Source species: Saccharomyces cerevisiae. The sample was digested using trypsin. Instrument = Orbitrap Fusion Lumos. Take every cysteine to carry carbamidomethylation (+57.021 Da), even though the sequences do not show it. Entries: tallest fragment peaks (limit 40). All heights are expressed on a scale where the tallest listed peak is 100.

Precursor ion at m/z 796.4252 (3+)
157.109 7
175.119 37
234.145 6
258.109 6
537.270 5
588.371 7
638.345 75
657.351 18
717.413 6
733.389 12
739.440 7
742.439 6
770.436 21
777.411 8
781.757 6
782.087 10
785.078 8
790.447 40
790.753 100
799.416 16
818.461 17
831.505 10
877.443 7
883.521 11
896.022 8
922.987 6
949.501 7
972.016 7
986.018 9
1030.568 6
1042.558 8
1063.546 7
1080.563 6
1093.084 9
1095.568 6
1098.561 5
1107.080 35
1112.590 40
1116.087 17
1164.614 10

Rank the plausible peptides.
RAAMLNLINDNNTRPYILER (0.99)

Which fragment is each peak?
| m/z | ion |
|---|---|
| 175.119 | y1 |
| 790.447 | y6 |
| 638.345 | y10 2+ |
| 922.987 | y15 2+ |
| 1080.563 | y18 2+ |
| 1116.087 | y19 2+ |
| 657.351 | b6 |
| 770.436 | b7 |
| 883.521 | b8 |
| 1112.590 | b10 |
| 799.416 | b14 2+ |
| 986.018 | b17 2+ |
| 1042.558 | b18 2+ |
| 1107.080 | b19 2+ |
| 157.109 | y1-H2O |
| 1030.568 | y8-NH3 |
| 1095.568 | b10-NH3 |
| 1098.561 | b19-NH3 2+ |
| 742.439 | a7 |
| 790.753 | parent-NH3 3+ |
Looks chimeric with: GEAMQYDLSTTGGNSGSPVFNEK (3+, m/z 797.03): b3 258.109, y4 537.270, y6 733.389, y8 877.443